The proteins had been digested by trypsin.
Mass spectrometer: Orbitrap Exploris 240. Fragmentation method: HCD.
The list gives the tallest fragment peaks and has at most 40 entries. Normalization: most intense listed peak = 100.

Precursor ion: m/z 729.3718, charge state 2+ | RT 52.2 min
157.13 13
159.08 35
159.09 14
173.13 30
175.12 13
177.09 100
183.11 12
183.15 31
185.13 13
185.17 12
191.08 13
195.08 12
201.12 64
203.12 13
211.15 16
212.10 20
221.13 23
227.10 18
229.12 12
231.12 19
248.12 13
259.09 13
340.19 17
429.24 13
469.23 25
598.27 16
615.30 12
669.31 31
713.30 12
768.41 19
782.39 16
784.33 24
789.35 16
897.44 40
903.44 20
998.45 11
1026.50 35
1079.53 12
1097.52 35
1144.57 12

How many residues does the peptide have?
14 residues long.

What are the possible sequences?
{"VTLDPELEEALASA": "99%"}

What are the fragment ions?
int AL-CO (157.13), y2-H2O (159.08), a2 (173.13), y2 (177.09), b2-H2O (183.11), int AL (185.13), b2 (201.12), int PE (227.10), y3 (248.12), int EE (259.09), int PEL (340.19), b4 (429.24), int PELE (469.23), int PELEE (598.27), b7 (768.41), b9 (1026.50), b10-H2O (1079.53)

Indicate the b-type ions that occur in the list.
b2, b4, b7 and b9.